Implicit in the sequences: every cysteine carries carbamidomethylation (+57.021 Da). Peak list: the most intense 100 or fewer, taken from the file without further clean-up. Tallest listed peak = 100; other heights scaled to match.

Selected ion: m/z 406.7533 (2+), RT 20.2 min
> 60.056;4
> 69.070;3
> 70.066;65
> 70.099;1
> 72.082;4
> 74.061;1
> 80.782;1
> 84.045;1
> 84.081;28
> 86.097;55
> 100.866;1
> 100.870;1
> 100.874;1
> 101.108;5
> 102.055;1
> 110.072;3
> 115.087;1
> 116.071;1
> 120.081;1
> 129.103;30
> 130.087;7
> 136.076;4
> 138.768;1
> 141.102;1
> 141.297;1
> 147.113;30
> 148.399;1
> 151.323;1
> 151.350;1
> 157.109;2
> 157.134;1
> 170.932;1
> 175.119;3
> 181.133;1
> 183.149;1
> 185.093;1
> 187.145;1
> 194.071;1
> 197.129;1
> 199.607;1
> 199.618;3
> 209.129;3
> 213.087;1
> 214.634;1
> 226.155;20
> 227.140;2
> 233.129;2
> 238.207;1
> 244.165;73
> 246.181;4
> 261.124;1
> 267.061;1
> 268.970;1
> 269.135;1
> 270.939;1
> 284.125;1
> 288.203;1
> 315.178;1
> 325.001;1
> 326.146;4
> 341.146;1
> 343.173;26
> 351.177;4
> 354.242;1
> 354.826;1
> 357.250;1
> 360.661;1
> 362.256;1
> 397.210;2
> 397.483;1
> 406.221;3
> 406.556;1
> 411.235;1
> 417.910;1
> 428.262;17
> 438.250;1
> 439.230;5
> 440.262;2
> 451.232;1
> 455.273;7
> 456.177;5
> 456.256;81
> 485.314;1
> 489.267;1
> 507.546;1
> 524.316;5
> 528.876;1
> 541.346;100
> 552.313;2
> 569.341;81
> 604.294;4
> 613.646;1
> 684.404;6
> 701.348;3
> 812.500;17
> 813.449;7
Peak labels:
  70.07 imm. P
  84.05 imm. E-H2O
  84.08 imm. K-NH3
  86.10 imm. L/I
  101.11 imm. K
  102.06 imm. E
  129.10 y1-H2O
  130.09 y1-NH3
  147.11 y1
  226.16 y2-H2O
  227.14 y2-NH3
  244.17 y2
  315.18 a3
  326.15 b3-NH3
  343.17 b3
  357.25 y3
  428.26 a4
  438.25 b4-H2O
  439.23 b4-NH3
  456.26 b4
  541.35 a5
  552.31 b5-NH3
  569.34 b5
  812.50 precursor
Best hit: RGEIIPK
Reliability: 0.98
Also possible: none in contention
Modified residues: none
Chemical formula: C36H65N11O10
Calculated mass: 811.4916 Da
Matched intensity: 84%
Bonds covered: 4 of 6
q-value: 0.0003
Measured neutral mass: 811.492 Da
Order not fixed by the main ion series: R1-E3

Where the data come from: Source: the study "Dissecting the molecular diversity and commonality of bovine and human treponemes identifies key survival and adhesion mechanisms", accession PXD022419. Sample conditions: organism: Treponema phagedenis; material: cell pellet. Protease: trypsin. MS instrument: Q Exactive.